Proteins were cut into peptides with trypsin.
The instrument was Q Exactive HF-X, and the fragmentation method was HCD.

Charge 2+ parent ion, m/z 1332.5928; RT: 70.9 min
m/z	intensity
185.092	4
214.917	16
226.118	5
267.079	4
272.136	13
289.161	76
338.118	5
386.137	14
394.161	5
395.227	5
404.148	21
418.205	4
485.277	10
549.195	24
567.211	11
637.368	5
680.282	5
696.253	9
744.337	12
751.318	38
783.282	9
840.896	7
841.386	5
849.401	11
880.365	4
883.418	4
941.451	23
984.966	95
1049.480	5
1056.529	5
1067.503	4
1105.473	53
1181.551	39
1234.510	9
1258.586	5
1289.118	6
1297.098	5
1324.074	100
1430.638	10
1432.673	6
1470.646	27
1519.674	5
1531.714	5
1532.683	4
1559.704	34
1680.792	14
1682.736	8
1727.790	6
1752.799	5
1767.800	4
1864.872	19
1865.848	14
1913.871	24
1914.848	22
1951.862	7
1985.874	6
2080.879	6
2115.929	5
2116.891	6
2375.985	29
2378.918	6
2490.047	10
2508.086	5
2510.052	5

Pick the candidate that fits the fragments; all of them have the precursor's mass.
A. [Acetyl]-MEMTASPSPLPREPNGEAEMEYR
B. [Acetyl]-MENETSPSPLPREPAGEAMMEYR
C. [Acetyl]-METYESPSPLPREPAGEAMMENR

Best fit: C

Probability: 0.99
Explained peaks: prec-NH3^2 = 1324.074, y18^2 = 984.966, y2 = 289.161, y10 = 1105.473, y21^2 = 1181.551, y6 = 751.318, b13 = 1559.704, b21 = 2375.985, y13-NH3 = 1470.646, b17 = 1913.871, b4-H2O = 549.195, y17^2 = 941.451, b3 = 404.148, y17-NH3 = 1864.872, y15-NH3 = 1680.792, b3-H2O = 386.137, y2-NH3 = 272.136, y13^2 = 744.337, b4 = 567.211, y15^2 = 849.401, b12 = 1430.638, b22 = 2490.047, b6 = 783.282, y11 = 1234.510, b5 = 696.253, y15-NH3^2 = 840.896, b15 = 1727.790, a13 = 1531.714, b19 = 2115.929, y5 = 680.282, internal-ETY = 394.161, internal-PSPL = 395.227, internal-PAG = 226.118, y19^2 = 1049.480, y3 = 418.205, b16-NH3 = 1767.800, y7 = 880.365, internal-SP = 185.092